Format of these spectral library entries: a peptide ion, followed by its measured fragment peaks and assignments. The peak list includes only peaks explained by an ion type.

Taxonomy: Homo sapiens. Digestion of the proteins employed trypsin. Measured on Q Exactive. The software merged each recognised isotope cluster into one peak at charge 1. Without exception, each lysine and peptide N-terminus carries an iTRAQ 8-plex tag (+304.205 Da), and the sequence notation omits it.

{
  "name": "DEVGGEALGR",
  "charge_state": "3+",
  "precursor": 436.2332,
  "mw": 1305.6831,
  "mz_values": [102.056,112.088,129.103,157.098,158.093,159.077,173.093,175.119,187.072,201.087,215.115,232.141,244.093,258.109,305.212,315.131,328.198,345.226,399.236,416.263,420.239,521.287,527.294,531.270,545.306,549.282,602.328,620.354,641.335,642.326,648.349,659.348,705.371,758.421,762.392,891.436],
  "intensity_values": [19,4,3,2,7,4,2,18,7,4,7,18,8,5,9,8,5,20,2,46,75,27,6,2,12,100,21,5,2,2,7,89,4,4,6,2],
  "ion": ["imm E","imm R-NH3","internal VG-CO","internal VG","y(1)-NH3","internal GE-CO","internal EA-CO","y(1)","internal GE","internal EA","y(2)-NH3","y(2)","internal GGE","internal GEA","intact tag","internal GGEA","y(3)-NH3","y(3)","y(4)-NH3","y(4)","b(1)","a(2)","y(5)-H2O","b(2)-H2O","y(5)","b(2)","y(6)","a(3)","y(7)-H2O","y(7)-NH3","b(3)","y(7)","b(4)","y(8)","b(5)","b(6)"]
}
Estimated probability: 99%